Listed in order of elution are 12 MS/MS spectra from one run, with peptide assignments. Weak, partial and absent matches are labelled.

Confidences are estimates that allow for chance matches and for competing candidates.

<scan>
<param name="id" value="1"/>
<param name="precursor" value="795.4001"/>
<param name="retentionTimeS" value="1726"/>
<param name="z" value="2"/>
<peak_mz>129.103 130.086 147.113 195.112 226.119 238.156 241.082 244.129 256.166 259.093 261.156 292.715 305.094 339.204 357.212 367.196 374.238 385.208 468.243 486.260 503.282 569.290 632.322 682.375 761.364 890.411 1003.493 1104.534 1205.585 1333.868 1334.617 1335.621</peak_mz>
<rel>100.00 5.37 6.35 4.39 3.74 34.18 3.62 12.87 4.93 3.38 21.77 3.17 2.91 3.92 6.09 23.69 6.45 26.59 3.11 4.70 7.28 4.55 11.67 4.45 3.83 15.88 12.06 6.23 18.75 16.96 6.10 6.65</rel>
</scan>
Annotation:
  147.113 y1 +K
  261.156 y2 +N
  374.238 y3 +L
  503.282 y4 +E
  632.322 y5 +E
  761.364 y6 +E
  890.411 y7 +E
  1003.493 y8 +I
  1104.534 y9 +T
  1205.585 y10 +T
  1334.617 y11 +E
  256.166 b2 +(fo)-VK
  385.208 b3 +E
  486.260 b4 +T
  129.103 y1-H2O
  130.086 y1-NH3
  244.129 y2-NH3
  238.156 b2-H2O
  367.196 b3-H2O
  468.243 b4-H2O
  569.290 b5-H2O
  682.375 b6-H2O
  357.212 a3
  241.082 int EE-H2O
  259.093 int EE
  1335.621 y11 isotope
Ranking:
  (fo)-VKETTIEEEELNK - 90%
Monoisotopic mass: 1588.7832 Da
Precursor error: +1.5 ppm
Protein: Histidine kinase/HSP90-like ATPase domain-containing protein (SMACR_04445, A0A8S8ZWW4)
Species: Sordaria macrospora
Precursor neutral mass: 1588.786 Da
Order not fixed by the main ion series: V1-K2

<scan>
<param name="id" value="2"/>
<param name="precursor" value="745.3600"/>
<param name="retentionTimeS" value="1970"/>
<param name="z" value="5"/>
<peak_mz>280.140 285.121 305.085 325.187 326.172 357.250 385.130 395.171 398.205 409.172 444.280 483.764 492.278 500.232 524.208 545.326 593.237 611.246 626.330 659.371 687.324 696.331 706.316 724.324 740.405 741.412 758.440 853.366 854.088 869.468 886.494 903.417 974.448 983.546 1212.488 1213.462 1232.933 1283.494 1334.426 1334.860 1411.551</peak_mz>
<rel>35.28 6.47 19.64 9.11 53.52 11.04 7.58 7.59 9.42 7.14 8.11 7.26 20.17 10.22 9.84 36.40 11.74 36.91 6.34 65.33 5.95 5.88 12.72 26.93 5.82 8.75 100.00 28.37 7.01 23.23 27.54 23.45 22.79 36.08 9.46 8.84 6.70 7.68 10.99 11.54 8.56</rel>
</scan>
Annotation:
  357.250 y3 +LPK
  444.280 y4 +S
  545.326 y5 +T
  659.371 y6 +N
  758.440 y7 +V
  886.494 y8 +Q
  983.546 y9 +P
  492.278 y9++
  280.140 b3 +AHA
  395.171 b4 +D
  524.208 b5 +E
  611.246 b6 +S
  724.324 b7 +I
  853.366 b8 +E
  1283.494 b12
  1411.551 b13 +Q
  741.412 y7-NH3
  869.468 y8-NH3
  483.764 y9-NH3++
  593.237 b6-H2O
  706.316 b7-H2O
  696.331 a7
  325.187 int PQV
  326.172 int PLD
  500.232 int PLDSS
Ranking:
  AHADESIEEDDAQKDKLTDQPLDSSPQVNTSLPK at M+1 - 80%
  AHADESIEEDDAQKDKLTDQ(deam)PLDSSPQVNTSLPK - 5%
  something else - 15%
Protein: 3-isopropylmalate dehydratase (SMACR_01760, A0A8S8ZY95)
Species: Sordaria macrospora
Precursor neutral mass: 3721.764 Da (M+1 peak)

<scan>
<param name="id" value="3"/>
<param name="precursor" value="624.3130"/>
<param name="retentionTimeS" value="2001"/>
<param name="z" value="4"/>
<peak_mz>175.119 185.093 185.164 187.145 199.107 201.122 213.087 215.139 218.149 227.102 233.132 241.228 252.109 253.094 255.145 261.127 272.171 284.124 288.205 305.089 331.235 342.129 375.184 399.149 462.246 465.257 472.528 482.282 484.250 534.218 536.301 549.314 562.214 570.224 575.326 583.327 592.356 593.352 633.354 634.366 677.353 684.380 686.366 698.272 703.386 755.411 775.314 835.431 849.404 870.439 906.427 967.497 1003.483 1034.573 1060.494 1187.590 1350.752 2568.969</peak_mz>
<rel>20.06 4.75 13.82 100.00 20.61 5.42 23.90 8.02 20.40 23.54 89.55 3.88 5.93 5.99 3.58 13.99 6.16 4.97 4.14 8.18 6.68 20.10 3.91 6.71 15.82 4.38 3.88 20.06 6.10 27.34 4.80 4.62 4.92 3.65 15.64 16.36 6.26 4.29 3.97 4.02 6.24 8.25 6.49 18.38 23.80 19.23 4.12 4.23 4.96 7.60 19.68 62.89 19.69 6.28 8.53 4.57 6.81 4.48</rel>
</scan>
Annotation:
  175.119 y1 +R
  288.205 y2 +L
  482.282 y4 +GH
  583.327 y5 +T
  684.380 y6 +T
  755.411 y7 +A
  870.439 y8 +D
  967.497 y9 +P
  484.250 y9++
  1187.590 y11 +GY
  261.127 b2 +M(ox)I
  465.257 y4-NH3
  233.132 a2
  284.124 int PDA
  342.129 int PED
  399.149 int PEDG
  462.246 int PLHN
  562.214 int PEDGY
  575.326 int PLHNL
  703.386 int PLHNLQ
Ranking:
  M(ox)IPLHNLQPEDGYPDATTGHLR at M+3 - 85%
  something else - 15%
Monoisotopic mass: 2490.1962 Da
Protein: Uncharacterized protein (SMACR_05922, A0A8S9A0C2)
Species: Sordaria macrospora
Precursor neutral mass: 2493.223 Da (M+3 peak)
Order not fixed by the main ion series: M1-I2, P3-D11, G12-Y13, G19-H20

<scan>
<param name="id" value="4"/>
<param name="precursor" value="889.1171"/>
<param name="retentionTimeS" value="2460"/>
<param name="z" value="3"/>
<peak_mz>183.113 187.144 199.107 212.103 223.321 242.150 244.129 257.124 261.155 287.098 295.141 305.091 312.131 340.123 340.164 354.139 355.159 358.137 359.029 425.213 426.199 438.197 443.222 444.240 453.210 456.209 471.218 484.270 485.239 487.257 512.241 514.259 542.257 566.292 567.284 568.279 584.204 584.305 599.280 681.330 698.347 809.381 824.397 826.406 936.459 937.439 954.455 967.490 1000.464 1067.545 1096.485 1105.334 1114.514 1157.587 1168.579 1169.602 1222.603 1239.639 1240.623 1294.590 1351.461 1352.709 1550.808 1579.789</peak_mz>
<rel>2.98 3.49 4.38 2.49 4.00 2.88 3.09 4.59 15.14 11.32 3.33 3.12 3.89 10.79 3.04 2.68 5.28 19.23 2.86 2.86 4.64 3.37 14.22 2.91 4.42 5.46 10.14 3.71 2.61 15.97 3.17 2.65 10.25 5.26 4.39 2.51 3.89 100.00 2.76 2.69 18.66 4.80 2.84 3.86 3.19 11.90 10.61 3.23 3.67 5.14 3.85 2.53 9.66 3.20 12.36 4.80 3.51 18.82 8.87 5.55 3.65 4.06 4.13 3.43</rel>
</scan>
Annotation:
  261.155 y2 +NK
  487.257 y4 +PE
  244.129 y4++
  584.305 y5 +P
  698.347 y6 +N
  826.406 y7 +Q
  954.455 y8 +Q
  1067.545 y9 +L
  1168.579 y10 +T
  1239.639 y11 +A
  1352.709 y12 +I
  1550.808 y14 +PT
  287.098 b4
  358.137 b5 +A
  471.218 b6 +I
  542.257 b7 +A
  599.280 b8 +G
  1000.464 b13
  1114.514 b14 +N
  566.292 y5-H2O
  567.284 y5-NH3
  681.330 y6-NH3
  809.381 y7-NH3
  936.459 y8-H2O
  937.439 y8-NH3
  1222.603 y11-NH3
  340.123 b5-H2O
  453.210 b6-H2O
  1096.485 b14-H2O
  1294.590 b16-H2O
  1579.789 b19-H2O
  443.222 a6
  514.259 a7
  199.107 int PT
  212.103 int NP
  242.150 int LQ
  257.124 int QQ
  438.197 int NPPE
Ranking:
  GGGDAIAGGATATNPTIATLQQNPPENK at M+1 - 99%
Monoisotopic mass: 2663.3151 Da
Protein: Kinesin-like protein (SMACR_04781, A0A8S9A8R2)
Species: Sordaria macrospora
Precursor neutral mass: 2664.329 Da (M+1 peak)
Order not fixed by the main ion series: G1-D4, G9-T13, P15-T16, P25-E26, N27-K28

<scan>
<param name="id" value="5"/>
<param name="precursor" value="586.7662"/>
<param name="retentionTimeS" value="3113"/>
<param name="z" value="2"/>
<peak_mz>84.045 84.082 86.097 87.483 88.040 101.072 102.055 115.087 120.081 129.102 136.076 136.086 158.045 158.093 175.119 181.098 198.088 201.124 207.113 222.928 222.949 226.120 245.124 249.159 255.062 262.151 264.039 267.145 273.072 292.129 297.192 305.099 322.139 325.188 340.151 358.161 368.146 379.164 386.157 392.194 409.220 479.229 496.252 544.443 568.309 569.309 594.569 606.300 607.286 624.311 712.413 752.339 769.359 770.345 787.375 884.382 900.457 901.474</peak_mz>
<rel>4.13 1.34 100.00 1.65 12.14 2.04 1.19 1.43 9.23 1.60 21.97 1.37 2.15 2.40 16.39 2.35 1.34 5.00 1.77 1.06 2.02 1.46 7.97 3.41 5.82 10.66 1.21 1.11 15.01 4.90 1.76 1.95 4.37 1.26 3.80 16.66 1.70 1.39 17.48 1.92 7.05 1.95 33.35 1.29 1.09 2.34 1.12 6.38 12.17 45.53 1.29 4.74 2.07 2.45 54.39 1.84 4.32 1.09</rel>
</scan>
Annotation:
  175.119 y1 +R
  262.151 y2 +S
  409.220 y3 +F
  496.252 y4 +S
  624.311 y5 +Q
  787.375 y6 +Y
  900.457 y7 +L
  158.045 b1 +(fo)-E
  273.072 b2 +D
  386.157 b3 +L
  158.093 y1-NH3
  245.124 y2-NH3
  392.194 y3-NH3
  479.229 y4-NH3
  606.300 y5-H2O
  607.286 y5-NH3
  769.359 y6-H2O
  770.345 y6-NH3
  255.062 b2-H2O
  368.146 b3-H2O
  358.161 a3
  292.129 int YQ
  322.139 int SFS
  379.164 int YQS
  84.045 imm. E-H2O
  86.097 imm. L/I
  88.040 imm. D
  101.072 imm. Q
  102.055 imm. E
  120.081 imm. F
  136.076 imm. Y
Ranking:
  (fo)-EDLYQSFSR - 90%
Monoisotopic mass: 1171.5146 Da
Precursor error: +2.8 ppm
Protein: Elongation factor 2 (SMACR_00852, A0A8S9A7J5)
Species: Sordaria macrospora
Precursor neutral mass: 1171.518 Da
Order not fixed by the main ion series: none

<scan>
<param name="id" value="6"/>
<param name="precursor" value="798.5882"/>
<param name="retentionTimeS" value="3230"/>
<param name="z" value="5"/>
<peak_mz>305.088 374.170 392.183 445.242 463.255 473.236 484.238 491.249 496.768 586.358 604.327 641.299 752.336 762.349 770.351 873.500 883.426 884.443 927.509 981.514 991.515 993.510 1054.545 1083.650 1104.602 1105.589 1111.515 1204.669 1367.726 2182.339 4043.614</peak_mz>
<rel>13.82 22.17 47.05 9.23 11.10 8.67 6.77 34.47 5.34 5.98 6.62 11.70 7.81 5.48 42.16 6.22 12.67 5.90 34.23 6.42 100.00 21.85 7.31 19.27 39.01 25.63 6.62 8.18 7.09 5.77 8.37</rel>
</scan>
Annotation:
  1111.515 y20++
  641.299 b5
  770.351 b6 +E
  883.426 b7 +L
  752.336 b6-H2O
Ranking:
  EHNFLELQSAPAVSELSAESEAAEVKETEEDVKQDK at M+2 - 55%
  something else - 45%
Precursor neutral mass: 3987.905 Da (M+2 peak)

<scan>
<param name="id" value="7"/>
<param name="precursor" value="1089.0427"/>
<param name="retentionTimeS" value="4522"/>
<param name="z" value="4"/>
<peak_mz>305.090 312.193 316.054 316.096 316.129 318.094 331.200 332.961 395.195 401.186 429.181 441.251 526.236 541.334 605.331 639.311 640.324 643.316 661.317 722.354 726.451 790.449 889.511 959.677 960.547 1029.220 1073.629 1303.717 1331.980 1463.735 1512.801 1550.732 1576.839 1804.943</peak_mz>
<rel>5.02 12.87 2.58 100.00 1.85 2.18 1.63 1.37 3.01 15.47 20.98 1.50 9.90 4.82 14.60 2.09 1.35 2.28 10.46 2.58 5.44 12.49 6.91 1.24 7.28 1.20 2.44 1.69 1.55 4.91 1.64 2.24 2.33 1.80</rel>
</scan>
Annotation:
  395.195 y3 +TM(ox)K
  605.331 y5 +PI
  790.449 y7 +GK
  889.511 y8 +V
  960.547 y9 +A
  1073.629 y10 +L
  1303.717 y12 +TE
  1463.735 y13 +C(cam)
  1576.839 y14 +L
  1804.943 y16 +DI
  541.334 y5-CH4SO
  726.451 y7-CH4SO
  661.317 int PLTFSD
Ranking:
  QGMLPLTFSDPADYDKLSPEDKVDILC(cam)TELAVGKPITM(ox)K at M+1 - 50%
  Q(deam)GMLPLTFSDPADYDKLSPEDKVDILC(cam)TELAVGKPITM(ox)K - 40%
Protein: Aconitate hydratase, mitochondrial (SMACR_03518, A0A8S9A201)
Species: Sordaria macrospora
Precursor neutral mass: 4352.142 Da (M+1 peak)

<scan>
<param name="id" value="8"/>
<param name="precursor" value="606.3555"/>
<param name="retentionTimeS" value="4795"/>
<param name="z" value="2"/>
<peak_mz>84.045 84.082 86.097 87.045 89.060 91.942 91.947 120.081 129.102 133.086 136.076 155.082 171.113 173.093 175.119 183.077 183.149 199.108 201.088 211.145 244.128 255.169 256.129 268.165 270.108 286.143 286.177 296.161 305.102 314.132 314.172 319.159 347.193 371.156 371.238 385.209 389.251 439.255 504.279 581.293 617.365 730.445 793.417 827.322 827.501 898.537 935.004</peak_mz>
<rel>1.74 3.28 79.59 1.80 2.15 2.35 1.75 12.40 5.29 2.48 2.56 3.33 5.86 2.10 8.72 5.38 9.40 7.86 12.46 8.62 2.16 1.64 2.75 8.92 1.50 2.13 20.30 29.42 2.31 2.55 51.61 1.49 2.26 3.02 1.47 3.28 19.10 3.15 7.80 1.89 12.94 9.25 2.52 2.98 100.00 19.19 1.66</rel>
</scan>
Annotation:
  175.119 y1 +R
  389.251 y3 +TI
  504.279 y4 +D
  617.365 y5 +I
  730.445 y6 +L
  827.501 y7 +P
  898.537 y8 +A
  201.088 b2 +(fo)-AT
  314.172 b3 +L
  385.209 b4 +A
  371.238 y3-H2O
  183.077 b2-H2O
  296.161 b3-H2O
  173.093 a2
  286.177 a3
  183.149 int PL-CO
  211.145 int PL
  439.255 int PLID
  86.097 imm. L/I
Ranking:
  (fo)-ATLAPLIDTIR - 85%
  something else - 15%
Monoisotopic mass: 1210.6921 Da
Precursor error: +3.6 ppm
Protein: Elongation factor 3 (SMACR_03040, A0A8S8ZNZ7)
Species: Sordaria macrospora
Precursor neutral mass: 1210.696 Da
Order not fixed by the main ion series: A1-T2, T9-I10

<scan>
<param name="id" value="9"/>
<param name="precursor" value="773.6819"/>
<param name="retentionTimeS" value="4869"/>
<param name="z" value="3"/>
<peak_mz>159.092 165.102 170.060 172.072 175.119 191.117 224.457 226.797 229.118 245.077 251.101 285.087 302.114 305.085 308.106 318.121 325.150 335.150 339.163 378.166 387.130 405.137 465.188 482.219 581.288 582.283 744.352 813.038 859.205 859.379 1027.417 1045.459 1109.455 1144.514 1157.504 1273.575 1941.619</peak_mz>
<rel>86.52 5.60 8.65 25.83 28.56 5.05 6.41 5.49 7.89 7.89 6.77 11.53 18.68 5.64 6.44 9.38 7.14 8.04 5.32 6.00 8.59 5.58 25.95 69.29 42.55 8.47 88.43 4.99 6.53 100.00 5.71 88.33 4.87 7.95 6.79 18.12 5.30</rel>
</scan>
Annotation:
  175.119 y1 +R
  335.150 y2 +C(cam)
  482.219 y3 +F
  581.288 y4 +V
  744.352 y5 +Y
  859.379 y6 +D
  172.072 b2 +GN
  1045.459 b10
  1273.575 b12 +EV
  318.121 y2-NH3
  465.188 y3-NH3
  325.150 b4-NH3
  229.118 int ID
  245.077 int DE
  302.114 int WD
  308.106 int FC(cam)
  378.166 int DYV
  159.092 imm. W
Ranking:
  GNIGAEQM(ox)IDEVWDYVFC(cam)R at M+1 - 98%
Monoisotopic mass: 2317.0144 Da
Protein: leucine--tRNA ligase (SMACR_08166, A0A8S8ZKG9)
Species: Sordaria macrospora
Precursor neutral mass: 2318.024 Da (M+1 peak)
Order not fixed by the main ion series: G1-N2, I3-D10, E11-V12

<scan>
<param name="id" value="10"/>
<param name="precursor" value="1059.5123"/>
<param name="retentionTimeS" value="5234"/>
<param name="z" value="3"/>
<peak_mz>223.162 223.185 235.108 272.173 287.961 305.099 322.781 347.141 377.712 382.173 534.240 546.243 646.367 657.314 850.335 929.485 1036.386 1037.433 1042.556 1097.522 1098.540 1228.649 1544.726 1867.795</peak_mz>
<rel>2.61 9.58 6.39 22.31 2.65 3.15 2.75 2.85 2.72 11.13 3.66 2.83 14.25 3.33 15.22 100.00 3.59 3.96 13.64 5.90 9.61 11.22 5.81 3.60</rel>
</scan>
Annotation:
  272.173 y2 +PR
  646.367 y5 +NFI
  929.485 y8 +PAD
  1042.556 y9 +I
  1228.649 y10 +W
  1544.726 y14
  235.108 b2 +SF
  382.173 b3 +F
  657.314 b5 +FQ
  1098.540 b9
  534.240 int PLYC(cam)
Ranking:
  SFFFQVN(deam)NIPLYC(cam)GGSDWIPADNFIPR at M+1 - 40%
  SFFFQVNN(deam)IPLYC(cam)GGSDWIPADNFIPR at M+1 - 30%
  SFFFQVNNIPLYC(cam)GGSDWIPADNFIPR at M+2 - 15%
Protein: Beta-mannosidase B (SMACR_01576, A0A8S8ZWR7)
Species: Sordaria macrospora
Precursor neutral mass: 3175.515 Da (M+1 peak)

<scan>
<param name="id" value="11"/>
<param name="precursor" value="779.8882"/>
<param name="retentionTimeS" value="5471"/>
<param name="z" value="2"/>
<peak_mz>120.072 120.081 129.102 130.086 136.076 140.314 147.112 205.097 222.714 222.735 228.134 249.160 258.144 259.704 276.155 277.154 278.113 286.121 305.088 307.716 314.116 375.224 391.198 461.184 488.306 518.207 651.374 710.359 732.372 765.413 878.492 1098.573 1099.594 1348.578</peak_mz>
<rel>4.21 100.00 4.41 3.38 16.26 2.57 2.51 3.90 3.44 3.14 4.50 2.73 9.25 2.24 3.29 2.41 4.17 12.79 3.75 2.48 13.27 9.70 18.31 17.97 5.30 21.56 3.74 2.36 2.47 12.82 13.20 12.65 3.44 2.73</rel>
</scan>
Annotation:
  147.112 y1 +K
  276.155 y2 +E
  375.224 y3 +V
  488.306 y4 +L
  651.374 y5 +Y
  765.413 y6 +N
  878.492 y7 +I
  1098.573 y9 +GY
  314.116 b3 +C(pyrocam)GI
  461.184 b4 +F
  518.207 b5 +G
  129.102 y1-H2O
  130.086 y1-NH3
  258.144 y2-H2O
  286.121 a3
  205.097 int FG
  228.134 int IN
  249.160 int YI-CO
  277.154 int YI
  278.113 int NY
  391.198 int YIN
  120.081 imm. F
  136.076 imm. Y
Ranking:
  C(pyrocam)GIFGYINYLVEK - 70%
  something else - 30%
Precursor neutral mass: 1557.762 Da

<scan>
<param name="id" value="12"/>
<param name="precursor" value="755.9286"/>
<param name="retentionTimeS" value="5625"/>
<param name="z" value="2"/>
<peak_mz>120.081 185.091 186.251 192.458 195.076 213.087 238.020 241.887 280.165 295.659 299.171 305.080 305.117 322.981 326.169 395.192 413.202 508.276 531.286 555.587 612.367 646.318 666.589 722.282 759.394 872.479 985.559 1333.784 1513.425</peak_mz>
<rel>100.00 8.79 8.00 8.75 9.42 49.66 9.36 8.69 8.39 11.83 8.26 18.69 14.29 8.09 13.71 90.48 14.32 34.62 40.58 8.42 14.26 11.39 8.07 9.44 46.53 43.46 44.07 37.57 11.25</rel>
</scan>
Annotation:
  531.286 y4
  646.318 y5 +D
  759.394 y6 +I
  872.479 y7 +I
  985.559 y8 +L
  213.087 b2 +(fo)-SP
  326.169 b3 +L
  413.202 b4 +S
  195.076 b2-H2O
  395.192 b4-H2O
  508.276 b5-H2O
  185.091 a2
Ranking:
  (fo)-SPLSLLIIDNLER - 85%
  something else - 15%
Monoisotopic mass: 1509.8403 Da
Precursor error: +1.6 ppm
Protein: Vesicular-fusion protein SEC18 (SMACR_08261, A0A8S8ZSB8)
Species: Sordaria macrospora
Precursor neutral mass: 1509.843 Da
Order not fixed by the main ion series: S1-P2, N10-R13

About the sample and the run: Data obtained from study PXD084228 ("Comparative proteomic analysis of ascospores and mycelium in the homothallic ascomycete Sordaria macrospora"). Sample: Sordaria macrospora. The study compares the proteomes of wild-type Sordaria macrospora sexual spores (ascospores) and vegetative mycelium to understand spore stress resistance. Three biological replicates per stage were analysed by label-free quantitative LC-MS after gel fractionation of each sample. Mycelium (liquid SWG, 4 days) or ascospores (solid SWG, 9-12 days) ground in liquid nitrogen, lysed; 12% SDS-PAGE lanes cut into 6 slices, in-gel digestion, C18 STAGE tips; nanoLC C18 on Q Exactive HF, data-dependent top-10 HCD. The sample: genotype: wild type; medium: SWG medium. Proteolysis was carried out with trypsin. Recorded with HCD fragmentation (instrument: Q Exactive HF).